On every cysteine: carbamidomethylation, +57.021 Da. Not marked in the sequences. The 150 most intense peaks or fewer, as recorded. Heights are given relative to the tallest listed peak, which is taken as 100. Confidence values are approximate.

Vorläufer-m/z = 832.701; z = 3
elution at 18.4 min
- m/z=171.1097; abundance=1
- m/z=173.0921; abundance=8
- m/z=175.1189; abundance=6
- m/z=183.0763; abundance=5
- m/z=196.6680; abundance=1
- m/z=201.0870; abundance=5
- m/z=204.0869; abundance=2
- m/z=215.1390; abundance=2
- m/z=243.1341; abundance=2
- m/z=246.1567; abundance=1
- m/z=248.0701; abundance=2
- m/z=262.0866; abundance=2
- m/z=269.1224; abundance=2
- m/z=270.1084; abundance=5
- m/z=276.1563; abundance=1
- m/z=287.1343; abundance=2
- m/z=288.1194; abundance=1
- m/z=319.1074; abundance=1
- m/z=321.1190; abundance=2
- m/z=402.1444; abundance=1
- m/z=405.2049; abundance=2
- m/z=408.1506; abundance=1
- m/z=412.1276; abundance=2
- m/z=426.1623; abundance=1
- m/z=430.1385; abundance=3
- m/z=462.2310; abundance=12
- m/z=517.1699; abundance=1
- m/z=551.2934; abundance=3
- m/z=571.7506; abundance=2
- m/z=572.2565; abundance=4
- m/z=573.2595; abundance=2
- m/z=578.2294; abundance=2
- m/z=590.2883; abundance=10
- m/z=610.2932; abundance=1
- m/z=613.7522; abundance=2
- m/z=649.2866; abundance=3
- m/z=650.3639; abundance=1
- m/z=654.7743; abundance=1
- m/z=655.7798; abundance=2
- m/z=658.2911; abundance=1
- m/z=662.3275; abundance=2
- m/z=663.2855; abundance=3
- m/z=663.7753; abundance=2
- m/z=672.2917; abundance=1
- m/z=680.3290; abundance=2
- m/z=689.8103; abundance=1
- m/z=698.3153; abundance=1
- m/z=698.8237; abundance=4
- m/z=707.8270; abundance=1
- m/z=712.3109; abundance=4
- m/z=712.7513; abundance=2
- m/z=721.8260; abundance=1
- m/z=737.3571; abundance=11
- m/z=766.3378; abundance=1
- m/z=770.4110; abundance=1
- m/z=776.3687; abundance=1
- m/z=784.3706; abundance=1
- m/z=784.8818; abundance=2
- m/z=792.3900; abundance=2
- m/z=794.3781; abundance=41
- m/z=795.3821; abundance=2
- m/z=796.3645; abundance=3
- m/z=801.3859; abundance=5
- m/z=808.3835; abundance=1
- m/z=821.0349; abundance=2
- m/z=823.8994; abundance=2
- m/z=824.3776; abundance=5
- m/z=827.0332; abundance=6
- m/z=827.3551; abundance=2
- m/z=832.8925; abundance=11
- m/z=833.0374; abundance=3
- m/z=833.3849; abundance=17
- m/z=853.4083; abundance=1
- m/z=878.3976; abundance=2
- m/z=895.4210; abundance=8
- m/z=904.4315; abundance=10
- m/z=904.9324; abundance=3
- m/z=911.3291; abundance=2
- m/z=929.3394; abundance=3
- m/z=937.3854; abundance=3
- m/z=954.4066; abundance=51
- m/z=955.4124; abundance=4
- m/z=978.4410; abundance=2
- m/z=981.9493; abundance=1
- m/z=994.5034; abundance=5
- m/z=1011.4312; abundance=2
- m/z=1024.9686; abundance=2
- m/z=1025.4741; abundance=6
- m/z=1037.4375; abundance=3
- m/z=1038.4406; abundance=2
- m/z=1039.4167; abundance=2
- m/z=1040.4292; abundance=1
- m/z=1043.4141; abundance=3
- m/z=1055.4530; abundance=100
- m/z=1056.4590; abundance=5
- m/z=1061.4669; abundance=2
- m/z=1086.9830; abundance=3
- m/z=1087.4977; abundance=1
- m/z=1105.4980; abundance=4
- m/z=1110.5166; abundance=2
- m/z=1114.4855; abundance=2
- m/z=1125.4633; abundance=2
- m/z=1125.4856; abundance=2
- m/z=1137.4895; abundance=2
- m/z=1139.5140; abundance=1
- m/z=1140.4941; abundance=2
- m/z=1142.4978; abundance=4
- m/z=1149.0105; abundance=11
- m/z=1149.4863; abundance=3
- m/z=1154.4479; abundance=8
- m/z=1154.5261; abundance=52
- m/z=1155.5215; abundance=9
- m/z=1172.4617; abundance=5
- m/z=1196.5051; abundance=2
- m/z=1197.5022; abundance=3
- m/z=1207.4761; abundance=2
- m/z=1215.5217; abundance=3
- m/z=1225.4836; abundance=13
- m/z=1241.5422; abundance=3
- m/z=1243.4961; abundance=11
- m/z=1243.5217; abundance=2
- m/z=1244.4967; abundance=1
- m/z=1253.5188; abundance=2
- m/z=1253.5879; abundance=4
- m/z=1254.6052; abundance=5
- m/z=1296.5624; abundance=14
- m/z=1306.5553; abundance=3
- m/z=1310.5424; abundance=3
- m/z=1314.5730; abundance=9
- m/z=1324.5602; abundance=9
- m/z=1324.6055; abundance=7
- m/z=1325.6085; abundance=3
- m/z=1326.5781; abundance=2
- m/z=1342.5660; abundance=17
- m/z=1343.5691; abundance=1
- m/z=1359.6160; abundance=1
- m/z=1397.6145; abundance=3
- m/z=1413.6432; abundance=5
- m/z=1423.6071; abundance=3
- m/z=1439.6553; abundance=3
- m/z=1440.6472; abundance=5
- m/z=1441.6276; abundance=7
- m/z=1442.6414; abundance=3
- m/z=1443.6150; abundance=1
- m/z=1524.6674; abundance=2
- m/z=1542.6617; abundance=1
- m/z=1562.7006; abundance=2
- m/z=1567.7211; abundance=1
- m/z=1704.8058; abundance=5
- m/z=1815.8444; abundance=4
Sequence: EASCSEQHKDAVVTCGFQGTER
Reliability: near certain
Modified residues: only the fixed ones
Elemental formula: C100H158N32O39S2
Theoretical neutral mass: 2495.0805 Da
Cleavages seen: 17 of 21
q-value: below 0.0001
From protein: 2-nitropropane dioxygenase (SMACR_03971, A0A8S8ZZX3)
Location: 245-266
Species: Sordaria macrospora
Neutral mass: 2495.081 Da
Marked peaks: 175.1189 -> y1, 405.2049 -> y3, 462.2310 -> y4, 590.2883 -> y5, 737.3571 -> y6, 794.3781 -> y7, 954.4066 -> y8, 1055.4530 -> y9, 1154.5261 -> y10, 1253.5879 -> y11, 1439.6553 -> y13, 784.3706 -> y14(2+), 1704.8058 -> y15, 1024.9686 -> y18(2+), 201.0870 -> b2, 288.1194 -> b3, 929.3394 -> b8, 1172.4617 -> b10, 1243.4961 -> b11, 1342.5660 -> b12, 1441.6276 -> b13, 287.1343 -> y2-NH3, 776.3687 -> y7-H2O, 937.3854 -> y8-NH3, 1037.4375 -> y9-H2O, 1137.4895 -> y10-NH3, 1815.8444 -> y16-NH3, 183.0763 -> b2-H2O, 270.1084 -> b3-H2O, 430.1385 -> b4-H2O, 517.1699 -> b5-H2O, 911.3291 -> b8-H2O, 1039.4167 -> b9-H2O, 1154.4479 -> b10-H2O, 1225.4836 -> b11-H2O, 1324.5602 -> b12-H2O, 712.3109 -> b13-H2O(2+), 1524.6674 -> b14-H2O, 173.0921 -> a2, 1314.5730 -> a12, 1413.6432 -> a13, 827.0332 -> precursor-NH3(3+), 248.0701 -> int(SC), 262.0866 -> int(TC), 319.1074 -> int(ASC), 795.3821 -> y7 M+1, 955.4124 -> y8 M+1, 1038.4406 -> y9-H2O M+1, 1040.4292 -> b9-H2O M+1, 1056.4590 -> y9 M+1, 1155.5215 -> y10 M+1, 1244.4967 -> b11 M+1, 1343.5691 -> b12 M+1, 1440.6472 -> y13 M+1, 1442.6414 -> b13 M+1
Likely also present: ELLNAM(+15.99)SDNKEEEK, charge 2, m/z 833.39; its peaks: 243.1341 -> b2, 276.1563 -> y2, 978.4410 -> y8, 1125.4633 -> y9, 1196.5051 -> y10, 1310.5424 -> y11

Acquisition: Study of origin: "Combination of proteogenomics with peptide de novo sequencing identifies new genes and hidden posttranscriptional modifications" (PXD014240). The biological source of the sample is Sordaria macrospora. Conditions of this sample: strain: R19027 (wild type); genotype: wild type; genome: PRJNA391581; material: mycelium; time: 7 days; medium: BMM liquid medium; method: trypsin digestion, pH 8. Peptides were produced with trypsin as the protease.